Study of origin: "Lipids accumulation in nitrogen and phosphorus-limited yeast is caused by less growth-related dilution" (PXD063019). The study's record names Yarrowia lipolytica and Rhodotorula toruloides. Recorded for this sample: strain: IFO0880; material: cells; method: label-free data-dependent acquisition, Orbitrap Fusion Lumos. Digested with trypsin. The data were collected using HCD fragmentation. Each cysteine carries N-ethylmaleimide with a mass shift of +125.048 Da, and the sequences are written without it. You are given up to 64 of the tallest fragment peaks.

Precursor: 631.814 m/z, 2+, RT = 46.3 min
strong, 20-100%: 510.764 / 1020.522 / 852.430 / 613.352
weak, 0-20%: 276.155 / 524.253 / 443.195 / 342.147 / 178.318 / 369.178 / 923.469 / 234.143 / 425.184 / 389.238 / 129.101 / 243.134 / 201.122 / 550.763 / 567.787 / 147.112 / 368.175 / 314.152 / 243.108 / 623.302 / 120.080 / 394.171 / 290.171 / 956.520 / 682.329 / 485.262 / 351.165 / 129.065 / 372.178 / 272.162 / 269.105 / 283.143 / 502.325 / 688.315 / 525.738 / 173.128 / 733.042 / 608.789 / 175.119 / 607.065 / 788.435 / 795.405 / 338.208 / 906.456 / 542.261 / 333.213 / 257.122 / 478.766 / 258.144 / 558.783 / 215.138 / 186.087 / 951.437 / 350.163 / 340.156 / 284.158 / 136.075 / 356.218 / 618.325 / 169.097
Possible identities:
1. GANPAGLM(ox)AMVSK: 55%
2. GANPAGLMAM(ox)VSK: 45%
Same sequence; the site is what is uncertain.
Matched peaks for the first candidate: 129.07 -> b2 | 129.10 -> y1-H2O | 147.11 -> y1 | 169.10 -> PA internal | 186.09 -> AN internal | 234.14 -> y2 | 243.11 -> b3 | 333.21 -> y3 | 340.16 -> b4 | 394.17 -> b5-NH3 | 478.77 -> y10-CH4SO²⁺ | 510.76 -> y10²⁺ | 558.78 -> y11-H2O²⁺ | 567.79 -> y11²⁺ | 618.33 -> y6-CH4SO | 623.30 -> parent-NH3²⁺ | 682.33 -> y6 | 788.44 -> y8-CH4SO | 795.41 -> y7 | 852.43 -> y8 | 906.46 -> y9-NH3 | 923.47 -> y9 | 956.52 -> y10-CH4SO | 1020.52 -> y10